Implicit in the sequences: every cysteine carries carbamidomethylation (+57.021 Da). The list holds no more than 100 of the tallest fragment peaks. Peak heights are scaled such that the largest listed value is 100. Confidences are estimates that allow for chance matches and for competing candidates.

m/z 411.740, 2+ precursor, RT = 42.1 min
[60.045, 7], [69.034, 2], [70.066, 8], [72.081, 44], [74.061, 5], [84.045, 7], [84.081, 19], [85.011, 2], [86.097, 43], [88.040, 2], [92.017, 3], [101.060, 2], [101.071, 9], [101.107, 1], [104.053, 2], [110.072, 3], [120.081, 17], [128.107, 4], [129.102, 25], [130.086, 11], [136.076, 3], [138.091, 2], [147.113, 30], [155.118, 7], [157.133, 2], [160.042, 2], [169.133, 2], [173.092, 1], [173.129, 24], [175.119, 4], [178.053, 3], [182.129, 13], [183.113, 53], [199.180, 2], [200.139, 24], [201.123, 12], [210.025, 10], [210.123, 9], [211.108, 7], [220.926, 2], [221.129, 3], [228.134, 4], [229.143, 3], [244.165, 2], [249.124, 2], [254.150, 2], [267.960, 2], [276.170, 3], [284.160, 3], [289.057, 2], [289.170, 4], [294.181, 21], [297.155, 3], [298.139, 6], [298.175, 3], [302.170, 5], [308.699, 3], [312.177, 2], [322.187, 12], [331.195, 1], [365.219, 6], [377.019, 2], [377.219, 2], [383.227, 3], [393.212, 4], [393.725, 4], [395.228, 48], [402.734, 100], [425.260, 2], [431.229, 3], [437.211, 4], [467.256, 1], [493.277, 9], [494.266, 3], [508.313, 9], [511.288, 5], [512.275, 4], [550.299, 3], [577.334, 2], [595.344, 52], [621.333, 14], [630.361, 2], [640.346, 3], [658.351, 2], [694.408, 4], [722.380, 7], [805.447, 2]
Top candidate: INSLTFK [0.70]; or QVSLTFK [0.10]
Neutral mass: 821.465 Da
Ion assignments for the first candidate: y1 at 147.113, y2 at 294.181, y3 at 395.228, y4 at 508.313, y5 at 595.344, y5^2 at 298.175, b2 at 228.134, y1-H2O at 129.102, y1-NH3 at 130.086, y2-H2O at 276.170, y3-H2O at 377.219, y5-H2O at 577.334, y5-H2O^2 at 289.170, b2-H2O at 210.123, b2-NH3 at 211.108, b3-H2O at 297.155, b3-NH3 at 298.139, b5-H2O at 511.288, b5-NH3 at 512.275, b6-H2O at 658.351, a2 at 200.139, parent-H2O^2 at 402.734, int(SL-CO) at 173.129, int(SL-H2O) at 183.113, int(SL) at 201.123, int(TF-CO) at 221.129, int(TF) at 249.124, int(SLT-H2O) at 284.160, int(SLT) at 302.170, immonium S at 60.045, immonium T at 74.061, immonium K-NH3 at 84.081, immonium L/I at 86.097, immonium K at 101.107, immonium F at 120.081

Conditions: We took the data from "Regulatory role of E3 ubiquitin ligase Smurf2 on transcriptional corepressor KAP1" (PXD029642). Material from Homo sapiens was analysed. Experimental condition: strain: HEK293T; material: cells; genotype: FLAG-KAP1 overexpression. The sample was digested using trypsin. Setup: Q Exactive, HCD.